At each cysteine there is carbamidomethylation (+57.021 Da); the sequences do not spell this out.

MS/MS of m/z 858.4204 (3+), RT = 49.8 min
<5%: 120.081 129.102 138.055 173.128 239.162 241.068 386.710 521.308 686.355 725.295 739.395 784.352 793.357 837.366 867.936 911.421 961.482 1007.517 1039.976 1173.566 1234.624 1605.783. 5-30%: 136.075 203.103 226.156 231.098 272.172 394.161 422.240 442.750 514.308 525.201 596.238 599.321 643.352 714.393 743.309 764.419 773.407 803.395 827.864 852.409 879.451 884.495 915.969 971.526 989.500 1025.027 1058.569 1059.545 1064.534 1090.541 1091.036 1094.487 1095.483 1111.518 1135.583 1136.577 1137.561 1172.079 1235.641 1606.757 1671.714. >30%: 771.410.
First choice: TEYMAFPKPFESSSSIGAEKPRN
Probability correct: 0.99
PTMs: none
Calculated mass: 2572.2268 Da
Source protein: Pericentriolar material 1 protein (PCM1, Q15154)
Protein's organism: Homo sapiens
Marked peaks: 514.308 (y_4), 643.352 (y_5), 714.393 (y_6), 771.410 (y_7), 884.495 (y_8), 442.750 (y_8^2), 971.526 (y_9), 1058.569 (y_10), 1605.783 (y_15), 803.395 (y_15^2), 915.969 (y_17^2), 989.500 (y_18^2), 1025.027 (y_19^2), 1090.541 (y_20^2), 1172.079 (y_21^2), 231.098 (b_2), 394.161 (b_3), 525.201 (b_4), 596.238 (b_5), 743.309 (b_6), 725.295 (b_6-H2O), 203.103 (a_2), 852.409 (parent-H2O^3), 226.156 (internal PK), 599.321 (internal PKPFE), 686.355 (internal PKPFES), 120.081 (immonium F), 136.075 (immonium Y), 1091.036 (y_20^2+i)

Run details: Source organism: Homo sapiens. Peptides were fragmented with HCD.